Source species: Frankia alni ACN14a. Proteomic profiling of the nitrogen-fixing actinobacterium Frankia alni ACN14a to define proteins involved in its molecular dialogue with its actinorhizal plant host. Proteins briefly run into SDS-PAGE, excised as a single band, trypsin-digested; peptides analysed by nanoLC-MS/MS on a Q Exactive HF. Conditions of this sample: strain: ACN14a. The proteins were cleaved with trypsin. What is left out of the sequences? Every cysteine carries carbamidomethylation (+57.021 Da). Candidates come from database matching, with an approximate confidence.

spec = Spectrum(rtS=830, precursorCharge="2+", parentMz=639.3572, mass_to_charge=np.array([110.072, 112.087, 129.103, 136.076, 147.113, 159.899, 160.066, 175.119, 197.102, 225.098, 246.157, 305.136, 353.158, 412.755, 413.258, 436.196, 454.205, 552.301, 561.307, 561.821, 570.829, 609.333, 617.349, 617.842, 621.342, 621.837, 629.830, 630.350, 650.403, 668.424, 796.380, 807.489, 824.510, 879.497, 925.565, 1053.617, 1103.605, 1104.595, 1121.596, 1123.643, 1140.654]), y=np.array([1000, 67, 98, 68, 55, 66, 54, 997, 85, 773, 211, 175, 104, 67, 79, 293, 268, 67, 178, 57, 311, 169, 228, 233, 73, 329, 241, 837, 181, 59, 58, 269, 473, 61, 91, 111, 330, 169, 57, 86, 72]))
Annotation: 110.072 (Imm-H), 175.119 (y1), 630.350 (precursor-H2O²⁺), 225.098 (b2), 824.510 (y7), 1103.605 (b10), 570.829 (y10²⁺), 436.196 (b4-H2O), 807.489 (y7-NH3), 454.205 (b4), 650.403 (internal-PPSVLR), 1053.617 (y9), 353.158 (b3), 925.565 (y8), 197.102 (a2), 1140.654 (y10), 552.301 (b10²⁺), 412.755 (y7²⁺), 112.087 (Imm-R-NH3), 561.821 (y10-H2O²⁺)
Candidate: HSQTPPSVLRR
Est. probability: 99%
Modified residues: none; Mass error: -0.1 ppm; Share of listed intensity explained: 70%; Cleavages seen: 5 of 10; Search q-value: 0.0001; From protein: Dioxygenase component, beta subunit (FRAAL3401, Q0RKB3); Organism: Frankia alni; Observed mass: 1276.700 Da; Residues whose order the peaks leave open: P5-R10